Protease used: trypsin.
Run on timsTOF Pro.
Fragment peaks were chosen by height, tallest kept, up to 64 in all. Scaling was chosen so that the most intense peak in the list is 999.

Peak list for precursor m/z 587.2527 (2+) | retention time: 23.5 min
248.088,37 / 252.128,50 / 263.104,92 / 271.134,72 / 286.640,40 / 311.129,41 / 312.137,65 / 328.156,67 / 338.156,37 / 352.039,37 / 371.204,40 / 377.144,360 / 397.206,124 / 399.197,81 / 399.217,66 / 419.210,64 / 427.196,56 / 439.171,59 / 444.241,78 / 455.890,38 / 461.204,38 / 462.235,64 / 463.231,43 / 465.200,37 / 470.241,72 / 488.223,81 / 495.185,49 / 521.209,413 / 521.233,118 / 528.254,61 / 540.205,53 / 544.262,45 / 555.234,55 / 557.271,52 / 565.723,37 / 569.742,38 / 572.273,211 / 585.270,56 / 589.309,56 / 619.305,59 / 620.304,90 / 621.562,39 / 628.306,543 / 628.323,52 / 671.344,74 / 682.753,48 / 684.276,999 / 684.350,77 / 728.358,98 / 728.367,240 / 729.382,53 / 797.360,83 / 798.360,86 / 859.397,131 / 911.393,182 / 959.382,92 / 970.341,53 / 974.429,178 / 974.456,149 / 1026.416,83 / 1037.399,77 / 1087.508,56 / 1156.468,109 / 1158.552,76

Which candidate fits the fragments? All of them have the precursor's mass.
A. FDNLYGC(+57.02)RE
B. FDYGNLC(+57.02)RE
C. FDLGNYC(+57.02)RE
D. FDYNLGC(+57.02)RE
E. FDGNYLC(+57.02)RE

A. Per candidate, the matched b and y ions number 7 for A, 3 for B, 3 for C, 5 for D and 3 for E.

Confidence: 99%
Labelled peaks: 684.276 y5, 521.209 y4, 377.144 b3, 911.393 y7, 263.104 b2, 798.360 y6+i, 797.360 y6, 1026.416 y8